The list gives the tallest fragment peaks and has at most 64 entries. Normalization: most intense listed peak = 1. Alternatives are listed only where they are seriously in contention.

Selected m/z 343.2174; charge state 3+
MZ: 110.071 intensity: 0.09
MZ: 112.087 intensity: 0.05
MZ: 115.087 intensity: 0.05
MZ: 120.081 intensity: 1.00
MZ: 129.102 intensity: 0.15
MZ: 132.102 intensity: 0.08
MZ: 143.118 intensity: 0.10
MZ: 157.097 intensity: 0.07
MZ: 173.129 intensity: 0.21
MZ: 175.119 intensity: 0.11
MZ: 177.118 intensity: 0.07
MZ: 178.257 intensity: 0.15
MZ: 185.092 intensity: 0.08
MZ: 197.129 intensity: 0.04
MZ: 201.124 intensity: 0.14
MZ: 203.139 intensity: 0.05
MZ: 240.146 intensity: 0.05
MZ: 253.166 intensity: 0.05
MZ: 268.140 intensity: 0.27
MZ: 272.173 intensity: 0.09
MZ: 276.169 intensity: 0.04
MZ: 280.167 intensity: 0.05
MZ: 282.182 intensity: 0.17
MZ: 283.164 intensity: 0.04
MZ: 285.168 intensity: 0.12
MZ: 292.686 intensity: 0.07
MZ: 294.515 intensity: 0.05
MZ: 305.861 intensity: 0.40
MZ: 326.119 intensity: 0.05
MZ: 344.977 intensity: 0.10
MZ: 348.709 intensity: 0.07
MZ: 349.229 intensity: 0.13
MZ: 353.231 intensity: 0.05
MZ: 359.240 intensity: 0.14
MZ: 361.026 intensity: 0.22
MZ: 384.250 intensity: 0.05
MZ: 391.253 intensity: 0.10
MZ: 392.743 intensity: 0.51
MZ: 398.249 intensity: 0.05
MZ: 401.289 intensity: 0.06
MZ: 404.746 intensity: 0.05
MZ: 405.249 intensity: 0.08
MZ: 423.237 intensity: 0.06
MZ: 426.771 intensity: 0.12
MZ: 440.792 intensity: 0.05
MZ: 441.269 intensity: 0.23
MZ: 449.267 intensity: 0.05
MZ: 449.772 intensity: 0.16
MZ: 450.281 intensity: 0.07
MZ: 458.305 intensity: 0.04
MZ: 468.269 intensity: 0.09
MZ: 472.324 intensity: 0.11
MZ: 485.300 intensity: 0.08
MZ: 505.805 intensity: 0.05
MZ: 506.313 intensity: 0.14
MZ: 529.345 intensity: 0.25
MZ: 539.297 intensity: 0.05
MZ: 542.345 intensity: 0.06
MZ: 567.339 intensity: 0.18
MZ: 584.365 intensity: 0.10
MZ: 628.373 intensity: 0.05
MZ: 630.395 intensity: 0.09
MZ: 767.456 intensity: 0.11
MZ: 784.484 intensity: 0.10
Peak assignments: 132.102 (y1 +L); 203.139 (y2 +A); 359.240 (y3 +R); 472.324 (y4 +L); 529.345 (y5 +G); 630.395 (y6 +T); 285.168 (b2 +QR); 398.249 (b3 +I); 268.140 (b2-NH3); 539.297 (b5-NH3); 404.746 (b7-NH3++); 112.087 (imm. R-NH3)
Sequences that fit:
* QRITGLRAL, probability 0.99
Precursor mass error: +0.5 ppm | Cleavages seen: 7 of 8 | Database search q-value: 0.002 | Protein: Dipeptidyl peptidase 2 (DPP7, Q9UHL4) | Position in protein: 301-309

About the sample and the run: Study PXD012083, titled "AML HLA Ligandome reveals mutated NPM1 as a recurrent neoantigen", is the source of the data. This one is from Homo sapiens. Conditions of this sample: clinical group: acute myeloid leukemia; extract: HLA-bound peptides (immunoprecipitation). The samples were not digested with a protease. Peptides were fragmented with HCD.